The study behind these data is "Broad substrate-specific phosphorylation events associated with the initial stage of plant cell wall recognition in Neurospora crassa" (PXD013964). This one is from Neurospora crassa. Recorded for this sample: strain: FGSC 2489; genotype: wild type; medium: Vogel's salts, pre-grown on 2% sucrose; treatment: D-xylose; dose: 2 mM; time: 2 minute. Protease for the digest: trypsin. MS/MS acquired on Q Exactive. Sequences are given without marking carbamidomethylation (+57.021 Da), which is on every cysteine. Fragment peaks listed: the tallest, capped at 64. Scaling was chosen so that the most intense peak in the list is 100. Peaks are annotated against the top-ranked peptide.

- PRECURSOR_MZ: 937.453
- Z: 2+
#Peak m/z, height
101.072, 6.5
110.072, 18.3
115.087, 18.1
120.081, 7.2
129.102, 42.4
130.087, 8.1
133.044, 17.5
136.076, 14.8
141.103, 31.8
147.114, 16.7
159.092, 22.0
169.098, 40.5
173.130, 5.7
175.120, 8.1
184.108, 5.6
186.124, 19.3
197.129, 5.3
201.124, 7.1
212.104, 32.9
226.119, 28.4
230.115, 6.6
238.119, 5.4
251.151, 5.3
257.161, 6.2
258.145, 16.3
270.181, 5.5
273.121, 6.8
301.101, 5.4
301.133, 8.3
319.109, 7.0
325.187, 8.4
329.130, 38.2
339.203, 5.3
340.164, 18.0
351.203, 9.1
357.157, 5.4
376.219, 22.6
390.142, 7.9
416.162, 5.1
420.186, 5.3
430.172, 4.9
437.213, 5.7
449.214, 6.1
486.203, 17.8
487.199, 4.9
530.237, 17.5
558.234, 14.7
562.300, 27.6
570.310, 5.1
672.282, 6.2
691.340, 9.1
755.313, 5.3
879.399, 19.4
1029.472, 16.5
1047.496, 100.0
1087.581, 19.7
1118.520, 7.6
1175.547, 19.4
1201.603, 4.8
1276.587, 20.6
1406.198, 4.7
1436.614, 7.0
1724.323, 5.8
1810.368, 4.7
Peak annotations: 147.114 is y1+, 376.219 is y3+, 562.300 is y4+, 691.340 is y5+, 879.399 is y7+, 1047.496 is y9+, 1118.520 is y10+, 1175.547 is y11+, 1276.587 is y12+, 1436.614 is y13+, 270.181 is b3+, 130.087 is y1-NH3+, 257.161 is y2-H2O+, 258.145 is y2-NH3+, 1029.472 is y9-H2O+, 129.102 is a2+, 212.104 is int. TGA-H2O, 226.119 is int. GAP, 230.115 is int. TGA, 319.109 is int. CTG, 329.130 is int. PAC, 339.203 is int. GLPA, 357.157 is int. PAGM, 390.142 is int. ACTG, 430.172 is int. PACT, 486.203 is int. PAGME, 487.199 is int. PACTG, 558.234 is int. PACTGA, 672.282 is int. PAGMEW, 101.072 is imm Q, 133.044 is imm C(cam), 159.092 is imm W
Best candidate: VGLPACTGAPAGMEWTQK (almost certain)
Modifications: only the fixed ones
Chemical formula: C81H128N22O25S2
Calculated mass: 1872.8862 Da
Protein match: Asl1-like glycosyl hydrolase catalytic domain-containing protein (NCU09647, Q7S276)
Species: Neurospora crassa
Observed mass: 1872.891 Da
Order taken from the database: V1-L3, P4-A5, P10-A11, G12-M13, T16-Q17